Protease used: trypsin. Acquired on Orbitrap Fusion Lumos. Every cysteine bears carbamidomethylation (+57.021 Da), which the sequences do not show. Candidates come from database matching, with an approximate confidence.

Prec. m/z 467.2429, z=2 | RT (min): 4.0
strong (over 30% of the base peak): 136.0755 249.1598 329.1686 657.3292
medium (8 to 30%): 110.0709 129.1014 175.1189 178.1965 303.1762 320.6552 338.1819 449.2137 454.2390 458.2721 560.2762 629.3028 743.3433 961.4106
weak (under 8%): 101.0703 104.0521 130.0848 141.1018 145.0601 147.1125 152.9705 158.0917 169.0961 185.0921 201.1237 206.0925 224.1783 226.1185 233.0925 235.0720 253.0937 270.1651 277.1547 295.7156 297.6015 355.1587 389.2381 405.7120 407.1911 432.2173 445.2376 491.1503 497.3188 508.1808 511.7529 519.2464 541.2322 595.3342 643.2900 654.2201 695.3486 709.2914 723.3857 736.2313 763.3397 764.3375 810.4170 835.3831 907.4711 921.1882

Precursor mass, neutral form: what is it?
Applying (m/z − 1.00728) × 2 yields 932.471 Da.

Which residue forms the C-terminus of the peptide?
That is arginine (R).

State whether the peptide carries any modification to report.
No modification to report.

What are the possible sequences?
YLPQEQR 98%

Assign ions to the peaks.
657.33 y5 | 329.17 y5(2+) | 136.08 Imm-Y | 249.16 a2 | 175.12 y1 | 560.28 y4 | 303.18 y2 | 320.66 y5-17(2+) | 432.22 y3 | 277.15 b2 | 158.09 y1-17 | 226.12 PQ internal | 355.16 PQE internal | 101.07 Imm-Q

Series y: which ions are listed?
y1, y2, y3, y4 and y5.

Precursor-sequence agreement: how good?
The calculated m/z equals 467.2431; accordingly, the error equals -0.4 ppm.